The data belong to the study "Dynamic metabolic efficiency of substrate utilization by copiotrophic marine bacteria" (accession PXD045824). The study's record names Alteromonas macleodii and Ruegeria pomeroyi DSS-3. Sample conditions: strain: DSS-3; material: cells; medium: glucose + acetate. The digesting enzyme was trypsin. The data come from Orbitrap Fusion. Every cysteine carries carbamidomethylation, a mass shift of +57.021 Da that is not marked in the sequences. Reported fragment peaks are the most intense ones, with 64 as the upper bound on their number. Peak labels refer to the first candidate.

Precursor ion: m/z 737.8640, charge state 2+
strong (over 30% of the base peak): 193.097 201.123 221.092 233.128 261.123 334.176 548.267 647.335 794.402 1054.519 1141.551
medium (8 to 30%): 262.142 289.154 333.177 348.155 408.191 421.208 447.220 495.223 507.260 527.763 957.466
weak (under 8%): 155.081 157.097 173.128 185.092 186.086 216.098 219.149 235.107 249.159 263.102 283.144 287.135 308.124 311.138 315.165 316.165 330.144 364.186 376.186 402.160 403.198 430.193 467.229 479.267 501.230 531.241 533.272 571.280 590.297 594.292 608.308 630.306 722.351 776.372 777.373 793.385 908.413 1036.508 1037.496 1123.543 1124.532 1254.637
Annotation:
mz,ion
157.097,int SP-CO
173.128,int LS-CO
185.092,int SP
186.086,int NA
193.097,a2
201.123,int LS
216.098,int TN
221.092,b2
233.128,int PY-CO
261.123,int PY
262.142,y2
283.144,int YF-CO
287.135,int TNA
311.138,int YF
315.165,y3-H2O
316.165,b3-H2O
330.144,int SPY-H2O
333.177,y3
334.176,b3
348.155,int SPY
364.186,int YLS
402.160,int TNAD
403.198,b4-H2O
408.191,int PYF
421.208,b4
430.193,y4-NH3
447.220,y4
495.223,int SPYF
507.260,int PYFV
527.763,y9²⁺
531.241,y5-NH3
548.267,y5
571.280,y10²⁺
608.308,int PYFVT
630.306,y6-NH3
647.335,y6
722.351,int PYFVTN
777.373,y7-NH3
794.402,y7
957.466,y8
1036.508,y9-H2O
1037.496,y9-NH3
1054.519,y9
1123.543,y10-H2O
1124.532,b10-H2O
1141.551,y10
1254.637,y11
Rank 1: GYLSPYFVTNADK
ID confidence: 0.99
Next best: none
Mods: none; Molecular formula: C69H99N15O21; Monoisotopic mass: 1473.7140 Da; Matched intensity: 92%; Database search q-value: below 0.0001; From protein: Chaperonin GroEL (groEL, Q5LV15); Protein positions: 198-210; Order not shown by the fragments: G1-Y2, D12-K13